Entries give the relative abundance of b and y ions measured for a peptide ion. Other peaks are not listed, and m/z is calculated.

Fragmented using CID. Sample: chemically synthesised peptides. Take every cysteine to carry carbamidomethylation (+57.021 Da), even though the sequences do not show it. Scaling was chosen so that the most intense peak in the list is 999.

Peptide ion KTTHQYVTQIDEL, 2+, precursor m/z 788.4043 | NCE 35
1. 722.86=999 b12++
2. 658.34=630 b11++
3. 858.45=428 b7
4. 724.36=357 y12++
5. 1200.64=250 b10
6. 596.32=238 b5
7. 1087.55=238 b9
8. 718.36=226 y6
9. 759.38=166 b6
10. 959.49=166 b8
11. 600.82=143 b10++
12. 623.31=131 y10++
13. 544.28=119 b9++
14. 468.26=95 b4
15. 617.31=95 y5
16. 1315.66=95 b11
17. 489.26=71 y4
18. 673.83=59 y11++
19. 980.49=59 y8
20. 1108.55=59 y9
21. 376.17=36 y3
22. 429.73=36 b7++
23. 380.19=24 b6++
24. 817.43=24 y7
25. 1245.61=24 y10
26. 230.15=12 b2
27. 331.20=12 b3
28. 480.25=12 b8++
29. 1346.66=12 y11
30. 1447.71=12 y12

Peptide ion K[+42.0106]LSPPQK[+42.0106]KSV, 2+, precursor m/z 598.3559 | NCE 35
1. 825.48=999 y7
2. 912.51=699 y8
3. 371.23=689 b3
4. 539.82=549 b9++
5. 863.50=500 b7
6. 284.20=430 b2
7. 333.21=210 y3
8. 503.32=110 y4
9. 693.39=110 b6
10. 496.30=70 b8++
11. 991.59=70 b8
12. 456.76=60 y8++
13. 728.43=60 y6
14. 432.25=40 b7++
15. 565.33=30 b5
16. 205.12=20 y2
17. 413.25=20 y7++
18. 631.38=20 y5
19. 468.28=10 b4
20. 513.30=10 y9++
21. 1025.60=10 y9

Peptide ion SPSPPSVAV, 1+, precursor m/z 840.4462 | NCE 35
1. 569.33=999 y6
2. 652.33=500 b7
3. 723.37=270 b8
4. 656.36=170 y7
5. 472.28=40 y5
6. 553.26=40 b6
7. 369.18=20 b4

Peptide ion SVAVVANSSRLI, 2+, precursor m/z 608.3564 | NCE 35
1. 859.50=999 y8
2. 760.43=959 y7
3. 689.39=559 y6
4. 357.21=400 b4
5. 456.28=370 b5
6. 488.32=290 y4
7. 401.29=260 y3
8. 515.31=260 y10++
9. 258.14=230 b3
10. 527.32=210 b6
11. 575.35=210 y5
12. 1029.61=190 y10
13. 728.39=160 b8
14. 958.57=160 y9
15. 815.43=140 b9
16. 187.11=70 b2
17. 479.79=50 y9++
18. 564.84=50 y11++
19. 641.36=50 b7
20. 430.25=40 y8++
21. 486.27=30 b10++
22. 542.81=20 b11++

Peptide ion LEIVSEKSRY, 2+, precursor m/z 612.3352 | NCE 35
1. 491.27=999 y8++
2. 769.38=819 y6
3. 868.45=440 y7
4. 243.13=420 b2
5. 521.80=370 b9++
6. 356.22=260 b3
7. 553.31=250 y4
8. 425.21=210 y3
9. 981.54=210 y8
10. 555.79=200 y9++
11. 682.35=180 y5
12. 434.73=170 y7++
13. 385.20=110 y6++
14. 338.18=50 y2
15. 455.29=50 b4
16. 671.36=40 b6
17. 341.68=30 y5++
18. 443.75=10 b8++
19. 542.32=10 b5
20. 799.46=10 b7
21. 886.49=10 b8